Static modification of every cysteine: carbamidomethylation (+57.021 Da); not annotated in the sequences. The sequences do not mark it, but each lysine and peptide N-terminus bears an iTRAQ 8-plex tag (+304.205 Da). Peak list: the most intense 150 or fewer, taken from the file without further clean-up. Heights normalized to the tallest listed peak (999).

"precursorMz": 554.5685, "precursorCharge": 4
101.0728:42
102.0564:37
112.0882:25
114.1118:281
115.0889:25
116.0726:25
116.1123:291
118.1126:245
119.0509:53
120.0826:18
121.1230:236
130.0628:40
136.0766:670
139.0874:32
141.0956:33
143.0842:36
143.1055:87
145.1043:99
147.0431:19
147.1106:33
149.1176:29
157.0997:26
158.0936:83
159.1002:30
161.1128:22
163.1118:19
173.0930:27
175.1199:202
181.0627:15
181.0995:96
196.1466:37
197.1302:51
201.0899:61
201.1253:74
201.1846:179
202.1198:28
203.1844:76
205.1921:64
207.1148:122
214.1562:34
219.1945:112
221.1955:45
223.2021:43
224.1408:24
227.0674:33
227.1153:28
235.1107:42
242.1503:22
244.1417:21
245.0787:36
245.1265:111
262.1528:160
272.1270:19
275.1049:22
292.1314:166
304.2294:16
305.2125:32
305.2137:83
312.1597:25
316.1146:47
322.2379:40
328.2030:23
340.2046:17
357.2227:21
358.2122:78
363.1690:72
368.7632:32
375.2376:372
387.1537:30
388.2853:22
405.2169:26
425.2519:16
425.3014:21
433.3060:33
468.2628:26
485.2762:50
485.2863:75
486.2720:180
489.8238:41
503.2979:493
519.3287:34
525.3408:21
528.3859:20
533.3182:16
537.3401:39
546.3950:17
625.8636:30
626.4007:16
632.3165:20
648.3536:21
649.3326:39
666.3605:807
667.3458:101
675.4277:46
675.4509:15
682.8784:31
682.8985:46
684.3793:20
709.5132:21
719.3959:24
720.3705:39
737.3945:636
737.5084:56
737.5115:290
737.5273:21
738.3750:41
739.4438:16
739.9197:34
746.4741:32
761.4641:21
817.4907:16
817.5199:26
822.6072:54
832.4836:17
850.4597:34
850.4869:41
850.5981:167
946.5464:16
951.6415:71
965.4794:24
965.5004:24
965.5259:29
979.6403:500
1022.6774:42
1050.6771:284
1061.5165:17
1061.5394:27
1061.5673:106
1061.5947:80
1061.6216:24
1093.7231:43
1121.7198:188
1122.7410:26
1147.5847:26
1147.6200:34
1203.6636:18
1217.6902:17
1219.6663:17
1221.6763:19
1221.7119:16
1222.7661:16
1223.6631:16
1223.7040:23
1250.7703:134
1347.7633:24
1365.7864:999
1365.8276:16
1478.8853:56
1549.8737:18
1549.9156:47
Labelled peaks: 175.1199 [y1 +R] | 262.1528 [y2 +S] | 375.2376 [y3 +L] | 503.2979 [y4 +Q] | 666.3605 [y5 +Y] | 737.3945 [y6 +A] | 850.4869 [y7 +I] | 965.5004 [y8 +D] | 737.5115 [b1 +K] | 850.5981 [b2 +L] | 979.6403 [b3 +E] | 1050.6771 [b4 +A] | 1121.7198 [b5 +A] | 1250.7703 [b6 +E] | 1365.7864 [b7 +D] | 1478.8853 [b8 +I] | 1549.9156 [b9 +A] | 158.0936 [y1-NH3] | 244.1417 [y2-H2O] | 245.1265 [y2-NH3] | 357.2227 [y3-H2O] | 358.2122 [y3-NH3] | 485.2863 [y4-H2O] | 486.2720 [y4-NH3] | 648.3536 [y5-H2O] | 649.3326 [y5-NH3] | 719.3959 [y6-H2O] | 720.3705 [y6-NH3] | 832.4836 [y7-H2O] | 1147.5847 [y10-H2O] | 1347.7633 [b7-H2O] | 709.5132 [a1] | 822.6072 [a2] | 951.6415 [a3] | 1093.7231 [a5] | 1222.7661 [a6] | 173.0930 [int. EA-CO] | 201.0899 [int. EA] | 201.1253 [int. LS] | 207.1148 [int. AY-CO] | 214.1562 [int. QL-CO] | 227.0674 [int. ED-H2O] | 235.1107 [int. AY] | 242.1503 [int. QL] | 245.0787 [int. ED] | 272.1270 [int. EAA] | 292.1314 [int. YQ] | 316.1146 [int. AED] | 363.1690 [int. AYQ] | 387.1537 [int. AAED] | 405.2169 [int. YQL] | 101.0728 [immonium Q] | 102.0564 [immonium E] | 112.0882 [immonium R-NH3] | 136.0766 [immonium Y] | 305.2137 [tag ion] | 114.1118 [reporter] | 116.1123 [reporter] | 118.1126 [reporter]
Sequence: KLEAAEDIAYQLSR, 99%
Monoisotopic mass: 2214.2470 Da | Bonds covered: 13 of 13 | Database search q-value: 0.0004 | Taxon: Felis catus | Observed mass: 2214.245 Da | Order not fixed by the main ion series: none

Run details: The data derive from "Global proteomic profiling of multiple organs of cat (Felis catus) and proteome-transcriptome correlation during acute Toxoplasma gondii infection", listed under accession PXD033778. Derived from Felis catus. Conditions of this sample: time: 7 days post-infection. The sample was digested using trypsin. Note that the instrument was TripleTOF 5600.